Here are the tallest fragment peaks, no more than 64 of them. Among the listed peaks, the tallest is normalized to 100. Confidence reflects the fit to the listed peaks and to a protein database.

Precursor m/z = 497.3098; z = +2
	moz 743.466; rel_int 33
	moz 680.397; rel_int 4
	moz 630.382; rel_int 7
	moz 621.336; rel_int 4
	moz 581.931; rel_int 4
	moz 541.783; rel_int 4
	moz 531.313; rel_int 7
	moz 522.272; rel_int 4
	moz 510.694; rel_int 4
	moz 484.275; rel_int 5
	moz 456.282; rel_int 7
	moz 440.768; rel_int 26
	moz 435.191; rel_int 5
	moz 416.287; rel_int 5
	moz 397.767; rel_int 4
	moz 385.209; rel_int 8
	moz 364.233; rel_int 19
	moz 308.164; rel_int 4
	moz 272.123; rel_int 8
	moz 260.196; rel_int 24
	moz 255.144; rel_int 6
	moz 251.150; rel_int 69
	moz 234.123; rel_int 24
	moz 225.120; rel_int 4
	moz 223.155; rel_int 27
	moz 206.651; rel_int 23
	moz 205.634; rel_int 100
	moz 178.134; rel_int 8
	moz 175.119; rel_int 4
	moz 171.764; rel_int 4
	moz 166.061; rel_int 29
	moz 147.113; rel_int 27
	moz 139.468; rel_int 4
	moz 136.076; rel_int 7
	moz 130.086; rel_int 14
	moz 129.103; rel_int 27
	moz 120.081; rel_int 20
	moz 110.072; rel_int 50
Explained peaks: 147.113 [y1], 260.196 [y2], 416.287 [y4], 531.313 [y5], 630.382 [y6], 743.466 [y7], 440.768 [y8^2], 251.150 [b2], 364.233 [b3], 129.103 [y1-18], 130.086 [y1-17], 223.155 [a2], 272.123 [internal VDG], 385.209 [internal LVDG], 110.072 [immonium H]
Proposed peptides:
* LHLVDGVLK (confidence 99%)
PTMs: none
Elemental formula: C46H80N12O12
Monoisotopic mass: 992.6019 Da
Measured neutral mass: 992.605 Da

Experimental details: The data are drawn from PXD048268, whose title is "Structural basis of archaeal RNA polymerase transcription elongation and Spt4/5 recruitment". The sample was sourced from Pyrococcus furiosus. Sample conditions: strain: HisOnly; material: His-tag affinity eluate from cell lysate; genotype: plasmid expressing 6xHis-tag only; treatment: pulldown bait: His-tag only (control); time: 12 hours growth; medium: half-strength SME with yeast extract, peptone, pyruvate; setting: 95 °C, anaerobic. Enzyme used for proteolysis: trypsin. The instrument used was Q Exactive HF.